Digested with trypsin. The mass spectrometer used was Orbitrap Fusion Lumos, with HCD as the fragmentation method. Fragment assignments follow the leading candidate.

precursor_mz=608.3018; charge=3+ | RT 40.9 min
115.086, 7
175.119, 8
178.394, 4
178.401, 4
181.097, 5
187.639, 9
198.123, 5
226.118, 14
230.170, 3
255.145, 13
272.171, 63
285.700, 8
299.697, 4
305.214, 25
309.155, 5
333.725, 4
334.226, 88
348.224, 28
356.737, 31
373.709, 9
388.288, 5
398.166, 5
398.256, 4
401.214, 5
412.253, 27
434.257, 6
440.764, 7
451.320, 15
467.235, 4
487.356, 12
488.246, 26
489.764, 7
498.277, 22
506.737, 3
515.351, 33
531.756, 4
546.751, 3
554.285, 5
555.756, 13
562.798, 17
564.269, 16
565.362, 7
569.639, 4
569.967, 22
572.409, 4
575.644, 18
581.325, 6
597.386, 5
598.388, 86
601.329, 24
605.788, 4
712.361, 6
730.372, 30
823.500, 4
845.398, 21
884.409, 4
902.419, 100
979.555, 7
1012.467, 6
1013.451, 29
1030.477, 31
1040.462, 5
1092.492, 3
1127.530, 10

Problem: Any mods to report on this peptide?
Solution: Yes, it carries a TMTpro tag on the N-terminus and phosphorylation on T3.

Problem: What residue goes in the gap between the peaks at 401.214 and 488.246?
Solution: The separation is 87.032, consistent with serine (S) at residue mass 87.032.

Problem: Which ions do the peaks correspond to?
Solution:
175.119 y(1)+
198.123 int PQ-CO
226.118 int PQ
255.145 y(2)-NH3+
272.171 y(2)+
305.214 tag ion
398.166 int PQGD
401.214 y(3)+
487.356 a(2)+
488.246 y(4)+
506.737 y(9)-H2O++
515.351 b(2)+
555.756 y(10)-NH3++
564.269 y(10)++
575.644 precursor-H3PO4+++
598.388 b(3)-H3PO4+
601.329 y(5)+
605.788 y(11)-H3PO4++
712.361 y(6)-H2O+
730.372 y(6)+
823.500 b(5)-H3PO4+
845.398 y(7)+
884.409 y(8)-H2O+
902.419 y(8)+
1012.467 y(9)-H2O+
1013.451 y(9)-NH3+
1030.477 y(9)+
1127.530 y(10)+

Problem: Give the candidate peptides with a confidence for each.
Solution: [TMTpro]-PLT[Phospho]PQGDELSEPR - almost certain, 99%

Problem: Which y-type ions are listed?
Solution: y1, y2, y3, y4, y5, y6, y7, y8, y9 and y10.